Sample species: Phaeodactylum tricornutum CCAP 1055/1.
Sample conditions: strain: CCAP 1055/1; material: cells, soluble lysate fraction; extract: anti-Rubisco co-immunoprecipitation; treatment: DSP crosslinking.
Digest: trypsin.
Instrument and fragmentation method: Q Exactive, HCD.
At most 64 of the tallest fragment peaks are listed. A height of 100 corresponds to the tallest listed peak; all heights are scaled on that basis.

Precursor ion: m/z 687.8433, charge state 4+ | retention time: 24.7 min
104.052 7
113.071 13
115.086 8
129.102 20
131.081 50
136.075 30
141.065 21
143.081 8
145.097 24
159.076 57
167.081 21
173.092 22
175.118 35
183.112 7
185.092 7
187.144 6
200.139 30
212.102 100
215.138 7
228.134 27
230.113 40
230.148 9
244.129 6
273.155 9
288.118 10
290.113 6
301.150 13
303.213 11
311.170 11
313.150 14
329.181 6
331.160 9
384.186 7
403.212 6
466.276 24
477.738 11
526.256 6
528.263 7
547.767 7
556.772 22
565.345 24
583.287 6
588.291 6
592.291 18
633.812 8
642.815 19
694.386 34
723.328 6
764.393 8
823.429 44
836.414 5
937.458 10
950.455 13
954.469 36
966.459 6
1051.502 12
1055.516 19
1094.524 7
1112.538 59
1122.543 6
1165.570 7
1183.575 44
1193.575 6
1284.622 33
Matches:
#1 ASAATGETKGSYLNITAGTMEEVYKR (prob. 99%)
Chemical formula: C117H190N32O42S; Calculated mass: 2747.3436 Da; Precursor mass error: +0.2 ppm; Matched intensity: 85%; Source protein: Ribulose bisphosphate carboxylase large chain (rbcL, Q9TK52); Position in protein: 232-257; Taxon: Phaeodactylum tricornutum; Order not fixed by the main ion series: A1-S2, T5-I15
Identified fragments: 175.118 -> y1; 303.213 -> y2; 466.276 -> y3; 565.345 -> y4; 694.386 -> y5; 823.429 -> y6; 954.469 -> y7; 477.738 -> y7++; 1055.516 -> y8; 528.263 -> y8++; 1112.538 -> y9; 556.772 -> y9++; 1183.575 -> y10; 592.291 -> y10++; 1284.622 -> y11; 642.815 -> y11++; 159.076 -> b2; 230.113 -> b3; 301.150 -> b4; 403.212 -> y6-H2O++; 1094.524 -> y9-H2O; 547.767 -> y9-H2O++; 1165.570 -> y10-H2O; 583.287 -> y10-H2O++; 633.812 -> y11-H2O++; 141.065 -> b2-H2O; 212.102 -> b3-H2O; 384.186 -> b5-H2O; 131.081 -> a2; 273.155 -> a4; 115.086 -> internal AA-CO; 143.081 -> internal AA; 145.097 -> internal AT-CO; 173.092 -> internal AT; 187.144 -> internal IT-CO; 200.139 -> internal LN-CO; 215.138 -> internal IT; 228.134 -> internal LN; 230.148 -> internal TK; 244.129 -> internal AAT; 288.118 -> internal TGE; 311.170 -> internal NIT-H2O; 329.181 -> internal NIT; 331.160 -> internal SAAT; 104.052 -> imm(M); 136.075 -> imm(Y)